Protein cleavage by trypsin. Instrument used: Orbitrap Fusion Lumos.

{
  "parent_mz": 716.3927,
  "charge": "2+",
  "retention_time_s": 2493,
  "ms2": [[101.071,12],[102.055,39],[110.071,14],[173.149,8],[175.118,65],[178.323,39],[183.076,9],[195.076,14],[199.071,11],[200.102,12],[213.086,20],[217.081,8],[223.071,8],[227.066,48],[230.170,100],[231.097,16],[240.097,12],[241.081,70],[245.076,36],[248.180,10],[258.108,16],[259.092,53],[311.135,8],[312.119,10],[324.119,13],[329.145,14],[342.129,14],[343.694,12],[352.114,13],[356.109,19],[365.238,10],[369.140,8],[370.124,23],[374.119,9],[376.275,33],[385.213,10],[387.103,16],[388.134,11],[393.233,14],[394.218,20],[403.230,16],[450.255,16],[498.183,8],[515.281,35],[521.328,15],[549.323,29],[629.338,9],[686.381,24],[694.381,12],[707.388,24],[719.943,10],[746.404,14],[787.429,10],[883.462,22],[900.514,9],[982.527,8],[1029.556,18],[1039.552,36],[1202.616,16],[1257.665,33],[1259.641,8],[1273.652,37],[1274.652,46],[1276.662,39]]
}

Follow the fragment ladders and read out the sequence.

Charge 2+ and m/z 716.3927 put the neutral mass of the precursor at 1430.771 Da.

Here is the y series, read from the C-terminus and starting from water plus a proton (19.018):
y1 175.118: +156.100 = R
y3 403.230: +228.112 = tentatively D + L/I, or E + V, or M + P, order unknown
y ion 746.404: +343.174 = an unresolved gap
y ion 883.462: +137.058 = H
y ion 982.527: +99.065 = V
y ion 1039.552: +57.025 = G
Difference between MH+ and the last y ion: 392.23 = Y with the terminal +229.16

Series: b; read from: N-terminus; start: a proton (1.007):
b1 393.233: +392.226 = Y with the terminal +229.16
b2 450.255: +57.022 = G
b3 549.323: +99.068 = V
b4 686.381: +137.058 = H
b5 787.429: +101.048 = T
b6 900.514: +113.085 = L/I
b7 1029.556: +129.042 = E
b9 1257.665: +228.109 = tentatively D + L/I, or E + V, or M + P, order unknown
MH+ less water exceeds the last b ion by 156.10, corresponding to R

So far the sequence reads [TMT6plex]-YGVHTLE[gap 228.109]R, with masses in place of the unread parts. L = Leu or Ile.

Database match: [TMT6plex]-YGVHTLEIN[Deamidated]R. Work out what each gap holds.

IN[Deamidated] weighs 228.111, for the gap of 228.109.
Total: 1430.772 Da calculated, 1430.771 Da from the precursor.

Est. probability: 99%
Peak annotations: y1 175.118 | y3 403.230 | y6 746.404 | y7 883.462 | y8 982.527 | y9 1039.552 | b1 393.233 | b2 450.255 | b3 549.323 | b4 686.381 | b5 787.429 | b5^2 394.218 | b6 900.514 | b7 1029.556 | b7^2 515.281 | b9 1257.665 | b9^2 629.338 | b5-H2O^2 385.213 | a1 365.238 | a3 521.328 | precursor-H2O^2 707.388 | immonium E 102.055 | immonium H 110.071 | cleaved tag 230.170